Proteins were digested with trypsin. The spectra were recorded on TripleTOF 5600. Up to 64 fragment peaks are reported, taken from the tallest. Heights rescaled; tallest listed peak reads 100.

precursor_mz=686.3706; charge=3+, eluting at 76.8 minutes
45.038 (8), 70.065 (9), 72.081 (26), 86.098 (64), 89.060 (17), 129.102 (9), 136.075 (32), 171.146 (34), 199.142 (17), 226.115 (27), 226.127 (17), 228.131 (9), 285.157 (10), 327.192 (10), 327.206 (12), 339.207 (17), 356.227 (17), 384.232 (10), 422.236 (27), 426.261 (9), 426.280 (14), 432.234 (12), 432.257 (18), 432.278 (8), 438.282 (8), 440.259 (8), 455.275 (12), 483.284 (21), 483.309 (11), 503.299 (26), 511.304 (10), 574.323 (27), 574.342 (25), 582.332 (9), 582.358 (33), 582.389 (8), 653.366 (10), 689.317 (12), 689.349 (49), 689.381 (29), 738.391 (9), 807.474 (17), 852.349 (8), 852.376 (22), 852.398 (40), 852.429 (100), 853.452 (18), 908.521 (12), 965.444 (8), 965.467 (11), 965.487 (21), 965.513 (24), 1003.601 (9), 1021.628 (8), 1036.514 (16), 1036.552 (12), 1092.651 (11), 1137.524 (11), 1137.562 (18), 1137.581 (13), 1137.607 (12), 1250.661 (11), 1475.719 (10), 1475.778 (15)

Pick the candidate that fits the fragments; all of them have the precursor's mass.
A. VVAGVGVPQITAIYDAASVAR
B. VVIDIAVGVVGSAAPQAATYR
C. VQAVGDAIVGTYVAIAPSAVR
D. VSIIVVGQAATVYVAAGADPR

VVAGVGVPQITAIYDAASVAR, labeled A.

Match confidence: 0.99
Identified fragments: 432.257 y4 | 503.299 y5 | 574.323 y6 | 689.349 y7 | 852.429 y8 | 965.513 y9 | 1036.552 y10 | 1137.581 y11 | 1250.661 y12 | 1475.778 y14 | 738.391 y14^2 | 653.366 y20^3 | 199.142 b2 | 327.206 b4 | 426.280 b5 | 483.284 b6 | 582.358 b7 | 807.474 b9 | 1021.628 b11 | 1092.651 b12 | 1003.601 b11-18 | 171.146 a2 | 226.115 int. PQ | 228.131 int. VAG | 285.157 int. AGVG | 339.207 int. PQI | 70.065 imm(P) | 72.081 imm(V) | 86.098 imm(L/I) | 136.075 imm(Y)